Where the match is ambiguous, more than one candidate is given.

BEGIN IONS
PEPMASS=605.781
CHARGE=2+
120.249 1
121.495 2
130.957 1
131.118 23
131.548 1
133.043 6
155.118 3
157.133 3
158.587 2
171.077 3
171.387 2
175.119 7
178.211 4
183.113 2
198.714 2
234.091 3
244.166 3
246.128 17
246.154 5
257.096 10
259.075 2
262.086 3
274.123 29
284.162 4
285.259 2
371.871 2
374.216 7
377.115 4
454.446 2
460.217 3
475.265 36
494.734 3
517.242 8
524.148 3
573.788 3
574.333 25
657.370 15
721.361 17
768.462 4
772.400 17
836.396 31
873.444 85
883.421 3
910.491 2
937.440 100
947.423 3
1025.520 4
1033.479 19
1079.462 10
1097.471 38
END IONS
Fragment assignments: y1 +R at 175.119; y2 +A at 246.154; y3 +Q at 374.216; y4 +T at 475.265; y5 +V at 574.333; y6 +M[Oxidation] at 721.361; y7 +D at 836.396; y8 +T at 937.440; y9 +C[Carbamidomethyl] at 1097.471; b2 +IC[Carbamidomethyl] at 274.123; y6-CH4SO at 657.370; y7-CH4SO at 772.400; y8-CH4SO at 873.444; y8-H2O++ at 460.217; y9-CH4SO at 1033.479; y9-H2O at 1079.462; a2 at 246.128; internal C[Carbamidomethyl]T-CO at 234.091; internal C[Carbamidomethyl]T at 262.086; internal C[Carbamidomethyl]TD at 377.115; internal C[Carbamidomethyl]TDM[Oxidation] at 524.148; imm C(cam) at 133.043
Peptide matches:
1. IC[Carbamidomethyl]TDM[Oxidation]VTQAR [99%]
PTMs: carbamidomethylation on C2 and oxidation on M5
Monoisotopic mass: 1209.5482 Da
Matched intensity: 82%
Cleavages seen: 9 of 9
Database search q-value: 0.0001
Protein: Pulmonary surfactant-associated protein B (LOC113497828, A0A7E5VYH6)
Protein positions: 220-229
Protein's organism: Trichoplusia ni
Precursor neutral mass: 1209.547 Da
Stretches of unproven order: none

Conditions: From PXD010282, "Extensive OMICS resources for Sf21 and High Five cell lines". Species listed for the study: Spodoptera frugiperda and Trichoplusia ni. Conditions of this sample: strain: High Five; material: cells; extract: tryptic peptides, high pH reversed-phase prefractionated; method: MaxQuant Andromeda peak list, HCD FTMS. The protein sample was treated with trypsin for digestion. Charge deconvolution was applied to those fragments whose charge was readable.